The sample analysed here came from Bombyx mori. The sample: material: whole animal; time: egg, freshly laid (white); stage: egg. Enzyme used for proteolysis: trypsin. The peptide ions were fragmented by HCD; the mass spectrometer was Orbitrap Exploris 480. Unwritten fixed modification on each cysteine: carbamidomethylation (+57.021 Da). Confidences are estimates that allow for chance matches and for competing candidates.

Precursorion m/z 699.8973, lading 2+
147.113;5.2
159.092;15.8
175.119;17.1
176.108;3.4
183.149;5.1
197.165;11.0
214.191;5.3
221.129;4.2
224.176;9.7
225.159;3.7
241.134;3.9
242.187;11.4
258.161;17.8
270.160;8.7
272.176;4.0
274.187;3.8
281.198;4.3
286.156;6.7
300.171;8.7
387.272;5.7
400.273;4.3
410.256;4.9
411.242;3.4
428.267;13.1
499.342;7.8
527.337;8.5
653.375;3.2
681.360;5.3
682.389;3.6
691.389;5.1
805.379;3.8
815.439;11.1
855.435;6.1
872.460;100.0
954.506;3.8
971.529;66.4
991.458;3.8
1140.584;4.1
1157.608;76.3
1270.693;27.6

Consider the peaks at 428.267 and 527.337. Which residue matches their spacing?
The match is valine (V): gap 99.070, residue mass 99.068.

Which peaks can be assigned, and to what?
159.092	W immonium
175.119	y1
214.191	a2
224.176	b2-H2O
225.159	b2-NH3
242.187	b2
258.161	internal WV-CO
272.176	internal LW-CO
274.187	y2
286.156	internal WV
300.171	internal LW
387.272	y3
400.273	a3
410.256	b3-H2O
411.242	b3-NH3
428.267	b3
499.342	a4
527.337	b4
691.389	prec-NH3^2
815.439	y7
855.435	y8-NH3
872.460	y8
954.506	y9-NH3
971.529	y9
1140.584	y10-NH3
1157.608	y10
1270.693	y11

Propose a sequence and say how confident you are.
  KLWVGNGQEIVR (0.99)

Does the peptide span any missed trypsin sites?
1, located after K1.

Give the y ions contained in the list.
y1, y2, y3, y7, y8, y9, y10 and y11.

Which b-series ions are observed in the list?
b2, b3 and b4.